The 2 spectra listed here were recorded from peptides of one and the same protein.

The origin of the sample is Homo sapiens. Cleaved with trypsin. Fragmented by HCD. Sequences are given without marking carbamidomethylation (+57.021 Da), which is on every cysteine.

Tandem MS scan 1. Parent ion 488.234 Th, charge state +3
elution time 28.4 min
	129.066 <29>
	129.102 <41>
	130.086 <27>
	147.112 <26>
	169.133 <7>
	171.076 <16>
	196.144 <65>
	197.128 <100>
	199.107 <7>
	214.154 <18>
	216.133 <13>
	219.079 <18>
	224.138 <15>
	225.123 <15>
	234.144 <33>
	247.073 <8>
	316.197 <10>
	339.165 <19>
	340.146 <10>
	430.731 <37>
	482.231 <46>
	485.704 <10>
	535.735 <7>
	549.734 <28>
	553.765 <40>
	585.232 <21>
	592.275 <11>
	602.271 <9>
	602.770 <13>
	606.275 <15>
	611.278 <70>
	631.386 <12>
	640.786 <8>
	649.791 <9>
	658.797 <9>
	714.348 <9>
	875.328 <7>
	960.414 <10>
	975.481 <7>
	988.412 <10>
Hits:
  QIDMDNDRQLSK (high, 99%)
Peak identities:
y10^2+: 611.28
precursor-H2O^3+: 482.23
y1-H2O: 129.10
y9^2+: 553.77
y7^2+: 430.73
y2: 234.14
b9-H2O^2+: 549.73
y1-NH3: 130.09
y1: 147.11
b5-H2O: 585.23
b3-H2O: 339.17
internal-DM-CO: 219.08
a2: 214.15
b2-H2O: 224.14
b2-NH3: 225.12
b10-H2O^2+: 606.28
y10-NH3^2+: 602.77
y2-H2O: 216.13
y5: 631.39
b3-NH3: 340.15
b8-H2O^2+: 485.70
b8: 988.41
y5^2+: 316.20
a8: 960.41
y10-H2O^2+: 602.27
b11-H2O^2+: 649.79
b11^2+: 658.80
internal-DM: 247.07
y8: 975.48

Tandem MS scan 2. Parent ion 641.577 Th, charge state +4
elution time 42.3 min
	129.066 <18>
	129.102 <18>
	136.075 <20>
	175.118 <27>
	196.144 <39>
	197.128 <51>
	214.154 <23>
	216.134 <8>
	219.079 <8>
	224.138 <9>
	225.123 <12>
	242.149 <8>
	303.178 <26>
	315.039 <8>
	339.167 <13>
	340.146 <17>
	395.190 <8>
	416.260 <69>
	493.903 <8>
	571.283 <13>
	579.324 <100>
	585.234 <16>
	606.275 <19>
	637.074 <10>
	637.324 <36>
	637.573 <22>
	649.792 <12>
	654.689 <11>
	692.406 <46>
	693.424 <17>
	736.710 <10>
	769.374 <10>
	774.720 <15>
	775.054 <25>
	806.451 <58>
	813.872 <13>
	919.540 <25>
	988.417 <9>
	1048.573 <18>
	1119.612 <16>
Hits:
  QIDMDNDRQLSKAEINLYLQR (high, 99%)
Peak identities:
y4: 579.32
y3: 416.26
y6: 806.45
y5: 692.41
precursor-NH3^4+: 637.32
y1: 175.12
y2: 303.18
y19^3+ isotope: 775.05
y7: 919.54
a2: 214.15
precursor-NH3^4+ isotope: 637.57
Imm-Y: 136.08
b10-H2O^2+: 606.28
y8: 1048.57
b3-NH3: 340.15
y9: 1119.61
b5-H2O: 585.23
y19^3+: 774.72
b14-H2O^2+: 813.87
b3-H2O: 339.17
b11-H2O^2+: 649.79
b2-NH3: 225.12
precursor-H2O^4+: 637.07
b8: 988.42
b2-H2O: 224.14
b2: 242.15
internal-SK: 216.13

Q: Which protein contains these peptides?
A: Peptidyl-prolyl cis-trans isomerase FKBP7 (FKBP7, Q9Y680).

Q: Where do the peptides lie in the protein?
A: QIDMDNDRQLSK (156-167), QIDMDNDRQLSKAEINLYLQR (156-176).

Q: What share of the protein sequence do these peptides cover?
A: 21/222 residues (9%).